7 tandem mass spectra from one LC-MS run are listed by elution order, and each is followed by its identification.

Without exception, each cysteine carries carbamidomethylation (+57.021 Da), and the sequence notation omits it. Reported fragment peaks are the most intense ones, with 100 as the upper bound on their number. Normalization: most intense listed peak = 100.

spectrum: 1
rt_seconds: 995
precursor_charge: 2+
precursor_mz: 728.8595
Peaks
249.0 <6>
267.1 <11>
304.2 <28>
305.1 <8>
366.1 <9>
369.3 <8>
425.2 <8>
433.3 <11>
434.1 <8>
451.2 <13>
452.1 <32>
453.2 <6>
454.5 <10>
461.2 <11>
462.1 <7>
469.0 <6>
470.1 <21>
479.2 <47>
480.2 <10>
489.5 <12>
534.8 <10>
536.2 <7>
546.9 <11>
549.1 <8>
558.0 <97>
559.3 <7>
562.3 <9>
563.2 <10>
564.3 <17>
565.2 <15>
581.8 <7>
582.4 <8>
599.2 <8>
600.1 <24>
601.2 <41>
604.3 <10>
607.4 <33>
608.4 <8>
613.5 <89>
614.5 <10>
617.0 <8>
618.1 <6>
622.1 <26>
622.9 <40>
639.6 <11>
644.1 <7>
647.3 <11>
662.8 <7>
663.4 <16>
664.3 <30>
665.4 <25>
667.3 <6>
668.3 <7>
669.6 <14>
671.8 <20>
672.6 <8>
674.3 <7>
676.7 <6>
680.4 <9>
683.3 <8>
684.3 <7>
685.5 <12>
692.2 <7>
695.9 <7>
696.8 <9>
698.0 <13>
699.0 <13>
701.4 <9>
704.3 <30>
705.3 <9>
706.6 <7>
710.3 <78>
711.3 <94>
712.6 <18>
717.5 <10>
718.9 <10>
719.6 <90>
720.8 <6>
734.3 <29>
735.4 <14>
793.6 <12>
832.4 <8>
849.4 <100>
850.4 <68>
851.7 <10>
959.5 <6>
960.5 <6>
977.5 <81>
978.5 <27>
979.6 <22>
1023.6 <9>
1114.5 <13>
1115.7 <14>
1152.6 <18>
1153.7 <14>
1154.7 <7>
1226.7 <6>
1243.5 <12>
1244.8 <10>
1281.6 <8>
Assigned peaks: 849.4 is y7; 558.0 is y9++; 719.6 is p-H2O++; 977.5 is y8; 850.4 is y7 iso1; 479.2 is b4; 607.4 is b5; 704.3 is b6-H2O; 734.3 is y6; 304.2 is y2; 978.5 is y8 iso1; 671.8 is y11++; 1152.6 is b10; 663.4 is y5; 735.4 is y6 iso1; 1153.7 is b10 iso1; 1114.5 is y9; 793.6 is b7; 1243.5 is y10; 489.5 is y8++; 433.3 is y3; 461.2 is b4-H2O; 480.2 is b4 iso1; 562.3 is y4; 1023.6 is b9; 705.3 is b6-H2O iso1; 1281.6 is b11; 425.2 is y7++; 608.4 is b5 iso1; 832.4 is y7-NH3; 960.5 is y8-NH3; 959.5 is y8-H2O
Ranked matches: {"IVEHKDATEEER at M+1": "firm"}

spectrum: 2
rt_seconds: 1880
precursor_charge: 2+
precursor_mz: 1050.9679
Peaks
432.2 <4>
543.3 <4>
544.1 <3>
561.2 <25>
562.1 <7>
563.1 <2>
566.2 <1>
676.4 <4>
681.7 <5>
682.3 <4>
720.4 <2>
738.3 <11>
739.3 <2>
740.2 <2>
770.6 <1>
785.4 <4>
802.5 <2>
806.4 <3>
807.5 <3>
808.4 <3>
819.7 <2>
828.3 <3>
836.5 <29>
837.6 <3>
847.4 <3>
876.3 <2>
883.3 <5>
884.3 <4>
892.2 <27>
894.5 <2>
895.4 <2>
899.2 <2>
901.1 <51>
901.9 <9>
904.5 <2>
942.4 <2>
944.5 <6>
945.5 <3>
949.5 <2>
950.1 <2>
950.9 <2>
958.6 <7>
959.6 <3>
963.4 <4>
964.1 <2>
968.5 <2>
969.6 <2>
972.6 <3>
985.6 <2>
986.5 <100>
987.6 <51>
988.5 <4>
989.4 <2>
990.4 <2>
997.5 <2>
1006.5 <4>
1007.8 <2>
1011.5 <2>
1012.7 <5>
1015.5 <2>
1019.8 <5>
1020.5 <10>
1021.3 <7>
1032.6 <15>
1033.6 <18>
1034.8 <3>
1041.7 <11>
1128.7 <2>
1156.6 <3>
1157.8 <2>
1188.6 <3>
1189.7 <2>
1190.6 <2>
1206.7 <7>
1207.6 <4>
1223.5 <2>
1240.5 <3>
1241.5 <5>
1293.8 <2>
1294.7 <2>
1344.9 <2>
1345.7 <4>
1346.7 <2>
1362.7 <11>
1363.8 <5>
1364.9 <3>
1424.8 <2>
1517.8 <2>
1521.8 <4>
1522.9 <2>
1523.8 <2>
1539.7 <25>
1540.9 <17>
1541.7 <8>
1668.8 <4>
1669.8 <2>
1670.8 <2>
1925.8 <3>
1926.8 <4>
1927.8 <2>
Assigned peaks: 901.1 is y14++; 836.5 is y13++; 892.2 is y14-H2O++; 561.2 is y4; 1539.7 is b13; 1540.9 is b13 iso1; 1362.7 is y10; 738.3 is b7; 1041.7 is p-H2O++; 562.1 is y4 iso1; 958.6 is y15++; 1206.7 is y9; 944.5 is y7; 1363.8 is y10 iso1; 543.3 is y4-H2O; 1207.6 is y9 iso1; 1926.8 is b16 iso1; 1521.8 is b13-H2O; 1345.7 is y10-NH3; 1668.8 is b14; 676.4 is y5; 432.2 is y3; 1156.6 is b10; 1925.8 is b16; 807.5 is y6; 1188.6 is y9-H2O; 945.5 is y7 iso1; 894.5 is b8; 720.4 is b7-H2O; 739.3 is b7 iso1; 1522.9 is b13-H2O iso1; 1424.8 is b12; 1669.8 is b14 iso1; 1346.7 is y10-NH3 iso1; 895.4 is b8 iso1
Ranked matches: {"LADEHGDRYVHMDEQER at M+1": "firm"}

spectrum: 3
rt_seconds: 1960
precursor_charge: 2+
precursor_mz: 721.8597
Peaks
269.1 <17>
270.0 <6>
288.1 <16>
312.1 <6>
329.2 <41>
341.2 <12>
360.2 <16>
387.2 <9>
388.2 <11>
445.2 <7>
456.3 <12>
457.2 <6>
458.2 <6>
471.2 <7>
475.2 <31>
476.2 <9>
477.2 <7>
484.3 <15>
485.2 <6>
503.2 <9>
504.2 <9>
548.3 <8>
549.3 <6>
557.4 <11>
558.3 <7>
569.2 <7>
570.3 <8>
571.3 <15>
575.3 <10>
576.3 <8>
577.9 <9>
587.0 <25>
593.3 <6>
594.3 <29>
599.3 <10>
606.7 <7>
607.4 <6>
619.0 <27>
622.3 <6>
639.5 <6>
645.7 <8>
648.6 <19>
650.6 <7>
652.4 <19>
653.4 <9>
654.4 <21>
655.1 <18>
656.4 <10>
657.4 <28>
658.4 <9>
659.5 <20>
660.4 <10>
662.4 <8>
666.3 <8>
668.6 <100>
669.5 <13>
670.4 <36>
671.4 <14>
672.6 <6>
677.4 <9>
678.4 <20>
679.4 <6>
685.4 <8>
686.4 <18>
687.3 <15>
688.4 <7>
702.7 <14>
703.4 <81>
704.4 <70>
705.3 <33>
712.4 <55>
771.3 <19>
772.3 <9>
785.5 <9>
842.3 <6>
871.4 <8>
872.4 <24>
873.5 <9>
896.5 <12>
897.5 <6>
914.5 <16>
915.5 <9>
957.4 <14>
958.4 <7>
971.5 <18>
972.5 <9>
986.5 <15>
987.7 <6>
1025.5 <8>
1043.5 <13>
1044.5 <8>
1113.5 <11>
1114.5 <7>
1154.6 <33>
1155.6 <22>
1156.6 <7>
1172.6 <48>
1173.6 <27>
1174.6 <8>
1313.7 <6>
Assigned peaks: 712.4 is p-H2O++; 657.4 is y12++; 872.4 is y7; 686.4 is y6; 971.5 is y8; 986.5 is b9; 571.3 is y5; 456.3 is y4; 873.5 is y7 iso1; 972.5 is y8 iso1; 871.4 is b8; 570.3 is b6; 471.2 is b5; 1313.7 is y12; 987.7 is b9 iso1
Ranked matches: {"KDGAVVWDDHATK at M+1": "firm"}

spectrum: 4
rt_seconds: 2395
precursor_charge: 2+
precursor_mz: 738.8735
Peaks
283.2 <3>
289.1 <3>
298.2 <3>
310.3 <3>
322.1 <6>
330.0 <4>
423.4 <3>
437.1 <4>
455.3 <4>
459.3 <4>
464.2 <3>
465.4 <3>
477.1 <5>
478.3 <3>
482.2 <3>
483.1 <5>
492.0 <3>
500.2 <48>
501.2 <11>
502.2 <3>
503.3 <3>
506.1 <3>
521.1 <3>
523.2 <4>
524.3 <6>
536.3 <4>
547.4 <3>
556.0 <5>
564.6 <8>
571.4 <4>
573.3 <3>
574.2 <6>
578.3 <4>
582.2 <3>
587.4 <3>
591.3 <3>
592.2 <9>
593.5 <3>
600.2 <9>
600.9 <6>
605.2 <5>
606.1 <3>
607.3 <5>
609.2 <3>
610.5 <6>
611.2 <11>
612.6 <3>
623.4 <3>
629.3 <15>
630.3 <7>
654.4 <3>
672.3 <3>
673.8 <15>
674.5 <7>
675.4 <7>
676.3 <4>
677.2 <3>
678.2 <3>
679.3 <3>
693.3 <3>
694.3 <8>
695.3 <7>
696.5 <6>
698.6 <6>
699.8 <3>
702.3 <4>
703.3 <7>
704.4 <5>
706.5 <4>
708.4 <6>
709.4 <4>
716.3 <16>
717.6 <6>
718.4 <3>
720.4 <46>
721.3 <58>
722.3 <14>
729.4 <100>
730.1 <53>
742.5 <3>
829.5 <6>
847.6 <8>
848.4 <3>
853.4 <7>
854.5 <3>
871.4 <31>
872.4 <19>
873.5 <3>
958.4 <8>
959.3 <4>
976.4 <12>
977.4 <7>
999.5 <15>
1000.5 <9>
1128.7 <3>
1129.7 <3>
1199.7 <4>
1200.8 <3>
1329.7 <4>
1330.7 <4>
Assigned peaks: 729.4 is p-H2O++; 500.2 is y5; 871.4 is y8; 872.4 is y8 iso1; 716.3 is b6-H2O; 999.5 is y9; 673.8 is y12++; 629.3 is y6; 976.4 is b8; 501.2 is y5 iso1; 611.2 is y6-H2O; 600.2 is y11++; 1000.5 is y9 iso1; 847.6 is b7; 958.4 is b8-H2O; 977.4 is b8 iso1; 853.4 is y8-H2O; 630.3 is y6 iso1; 477.1 is b4; 605.2 is b5; 459.3 is b4-H2O; 854.5 is y8-H2O iso1; 848.4 is b7 iso1
Ranked matches: {"EFAEKEIEPNAAK at M+1": "firm"}

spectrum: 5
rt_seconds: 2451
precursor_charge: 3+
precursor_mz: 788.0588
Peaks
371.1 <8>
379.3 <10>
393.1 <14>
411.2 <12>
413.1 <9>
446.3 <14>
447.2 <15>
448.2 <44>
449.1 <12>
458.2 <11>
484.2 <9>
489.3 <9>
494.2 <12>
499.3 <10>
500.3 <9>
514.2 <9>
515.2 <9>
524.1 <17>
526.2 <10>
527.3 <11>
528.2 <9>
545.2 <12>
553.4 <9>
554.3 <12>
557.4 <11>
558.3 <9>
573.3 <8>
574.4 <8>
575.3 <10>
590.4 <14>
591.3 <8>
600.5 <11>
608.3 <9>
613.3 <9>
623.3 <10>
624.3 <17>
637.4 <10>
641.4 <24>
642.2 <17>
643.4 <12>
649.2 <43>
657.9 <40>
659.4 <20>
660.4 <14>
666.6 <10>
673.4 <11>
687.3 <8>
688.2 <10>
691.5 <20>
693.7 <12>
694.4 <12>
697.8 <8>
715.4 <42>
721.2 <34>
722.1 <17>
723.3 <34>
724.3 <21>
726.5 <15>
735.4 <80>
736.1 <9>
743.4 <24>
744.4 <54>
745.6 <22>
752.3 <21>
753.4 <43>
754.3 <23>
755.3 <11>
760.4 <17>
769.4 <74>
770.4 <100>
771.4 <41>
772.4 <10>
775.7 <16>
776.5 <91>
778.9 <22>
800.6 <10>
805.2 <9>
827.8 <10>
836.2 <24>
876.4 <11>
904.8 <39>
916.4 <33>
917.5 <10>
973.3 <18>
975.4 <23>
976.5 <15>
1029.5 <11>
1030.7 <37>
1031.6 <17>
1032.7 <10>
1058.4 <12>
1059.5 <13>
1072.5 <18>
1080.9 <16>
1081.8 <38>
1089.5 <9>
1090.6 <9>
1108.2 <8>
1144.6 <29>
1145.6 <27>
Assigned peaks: 744.4 is b7-H2O; 753.4 is y7; 649.2 is y17+++; 904.8 is y16++; 1030.7 is y18++ or y9; 723.3 is b13++; 721.2 is y19+++; 916.4 is y8; 1144.6 is y10; 836.2 is y15++; 743.4 is y13++; 975.4 is b9; 754.3 is y7 iso1; 976.5 is b9 iso1; 590.4 is y6; 554.3 is b5; 876.4 is b8; 666.6 is b12++; 800.6 is y14++; 917.5 is y8 iso1; 489.3 is y5; 1089.5 is b10; 1108.2 is b20++
Ranked matches: {"SITDHHANVNKNNYYTLAGTK at M+1": "firm"}

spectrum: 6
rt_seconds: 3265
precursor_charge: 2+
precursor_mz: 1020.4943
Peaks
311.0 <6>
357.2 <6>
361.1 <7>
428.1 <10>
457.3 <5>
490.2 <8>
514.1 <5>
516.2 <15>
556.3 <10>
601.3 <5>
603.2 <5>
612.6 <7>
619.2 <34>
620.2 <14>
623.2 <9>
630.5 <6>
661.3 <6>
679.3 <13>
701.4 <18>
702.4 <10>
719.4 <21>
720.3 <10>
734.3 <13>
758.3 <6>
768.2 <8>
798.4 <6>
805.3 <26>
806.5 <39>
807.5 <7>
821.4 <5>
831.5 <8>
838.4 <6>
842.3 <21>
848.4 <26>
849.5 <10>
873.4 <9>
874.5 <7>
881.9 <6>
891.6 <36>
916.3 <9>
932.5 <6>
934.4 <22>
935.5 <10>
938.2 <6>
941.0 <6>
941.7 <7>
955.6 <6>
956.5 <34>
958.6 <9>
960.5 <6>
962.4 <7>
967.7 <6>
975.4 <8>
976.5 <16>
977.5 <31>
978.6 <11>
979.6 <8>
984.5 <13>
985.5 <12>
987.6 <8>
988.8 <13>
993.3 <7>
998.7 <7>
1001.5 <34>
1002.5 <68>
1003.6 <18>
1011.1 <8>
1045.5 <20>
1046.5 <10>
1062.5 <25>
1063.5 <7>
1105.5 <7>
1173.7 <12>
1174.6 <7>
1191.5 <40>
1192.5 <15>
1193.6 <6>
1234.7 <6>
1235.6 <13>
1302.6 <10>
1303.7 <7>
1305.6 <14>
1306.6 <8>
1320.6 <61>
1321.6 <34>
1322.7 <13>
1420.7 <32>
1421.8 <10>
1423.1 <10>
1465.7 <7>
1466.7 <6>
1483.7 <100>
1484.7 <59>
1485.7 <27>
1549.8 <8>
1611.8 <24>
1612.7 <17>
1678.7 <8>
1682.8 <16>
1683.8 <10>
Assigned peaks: 1483.7 is y12; 1320.6 is y11; 1484.7 is y12 iso1; 1191.5 is y10; 806.5 is y13++; 891.6 is y15++; 619.2 is y5; 1321.6 is y11 iso1; 1420.7 is b13; 977.5 is b9; 848.4 is b8; 805.3 is y7; 1062.5 is y9; 1611.8 is y13; 934.4 is y8; 719.4 is b7; 1045.5 is y9-NH3; 701.4 is b7-H2O; 1612.7 is y13 iso1; 1682.8 is y14; 1192.5 is y10 iso1; 620.2 is y5 iso1; 1305.6 is b12; 734.3 is y6; 984.5 is y17++; 978.6 is b9 iso1; 1683.8 is y14 iso1; 849.5 is b8 iso1; 1302.6 is y11-H2O; 935.5 is y8 iso1; 428.1 is b5; 1046.5 is y9-NH3 iso1; 1421.8 is b13 iso1; 720.3 is b7 iso1; 556.3 is b6; 916.3 is y8-H2O; 975.4 is y17-H2O++; 1011.1 is p-H2O++; 490.2 is y4; 1678.7 is b15; 1306.6 is b12 iso1; 1549.8 is b14; 361.1 is y3; 1105.5 is b10; 1063.5 is y9 iso1; 1465.7 is y12-H2O; 1303.7 is y11-H2O iso1; 1234.7 is b11; 1466.7 is y12-H2O iso1; 357.2 is b4; 960.5 is b9-NH3; 941.0 is y16++; 601.3 is y5-H2O
Ranked matches: {"ASVVAKYEEQEADEETLK at M+1": "firm"}

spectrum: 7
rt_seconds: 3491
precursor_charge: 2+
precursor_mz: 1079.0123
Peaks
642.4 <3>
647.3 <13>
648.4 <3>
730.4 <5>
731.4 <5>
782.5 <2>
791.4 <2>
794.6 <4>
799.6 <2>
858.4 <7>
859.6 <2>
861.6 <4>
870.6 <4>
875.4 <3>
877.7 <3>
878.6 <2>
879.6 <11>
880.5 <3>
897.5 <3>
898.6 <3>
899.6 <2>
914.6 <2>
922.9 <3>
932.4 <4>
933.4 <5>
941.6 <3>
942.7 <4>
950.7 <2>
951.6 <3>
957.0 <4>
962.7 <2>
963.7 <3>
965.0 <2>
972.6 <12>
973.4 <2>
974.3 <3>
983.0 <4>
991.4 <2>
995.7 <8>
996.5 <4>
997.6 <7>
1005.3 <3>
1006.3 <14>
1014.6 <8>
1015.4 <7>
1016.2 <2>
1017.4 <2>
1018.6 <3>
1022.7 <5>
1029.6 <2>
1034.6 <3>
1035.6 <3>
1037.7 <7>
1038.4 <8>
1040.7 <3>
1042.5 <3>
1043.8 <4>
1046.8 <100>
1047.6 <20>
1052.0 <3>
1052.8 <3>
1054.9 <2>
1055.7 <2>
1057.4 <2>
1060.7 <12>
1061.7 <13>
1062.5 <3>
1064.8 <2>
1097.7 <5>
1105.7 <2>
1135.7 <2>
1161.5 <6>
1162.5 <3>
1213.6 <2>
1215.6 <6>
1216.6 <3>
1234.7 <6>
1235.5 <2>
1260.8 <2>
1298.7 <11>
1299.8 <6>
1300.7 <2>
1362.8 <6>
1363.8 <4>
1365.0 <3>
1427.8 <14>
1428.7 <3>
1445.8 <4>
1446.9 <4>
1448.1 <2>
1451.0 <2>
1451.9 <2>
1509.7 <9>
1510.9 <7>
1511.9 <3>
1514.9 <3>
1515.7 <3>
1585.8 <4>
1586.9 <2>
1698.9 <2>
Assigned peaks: 1427.8 is y11; 647.3 is y5; 1298.7 is y10; 1509.7 is b13; 995.7 is b9; 1014.6 is y17++; 858.4 is b8; 1510.9 is b13 iso1; 1161.5 is y9; 1299.8 is y10 iso1; 1215.6 is b11; 1585.8 is y13; 996.5 is b9 iso1; 794.6 is y6; 648.4 is y5 iso1; 1514.9 is y12; 1216.6 is b11 iso1; 1515.7 is y12 iso1; 1162.5 is y9 iso1; 642.4 is b6; 1428.7 is y11 iso1; 941.6 is y7; 859.6 is b8 iso1; 1586.9 is y13 iso1
Ranked matches: {"KAEELASEHGYFM(ox)PQQFK at M+1": "firm"}

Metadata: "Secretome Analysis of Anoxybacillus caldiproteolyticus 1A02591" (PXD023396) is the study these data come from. The sample derives from Thermaerobacillus caldiproteolyticus. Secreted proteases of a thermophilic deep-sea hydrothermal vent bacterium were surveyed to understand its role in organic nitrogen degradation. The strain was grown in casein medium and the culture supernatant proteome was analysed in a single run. Sample details: strain: 1A02591; material: culture supernatant (secretome); medium: casein medium (0.3% casein, 0.2% yeast extract, artificial seawater, pH 7.5); time: 12 h growth at 55°C; extract: TCA/acetone precipitated proteins, trypsin digest; genome: JAEILW000000000. Proteins were proteolysed with trypsin. Acquired on LTQ Orbitrap Elite with CID. Fragment masses are of low resolution, good to about 0.5 m/z.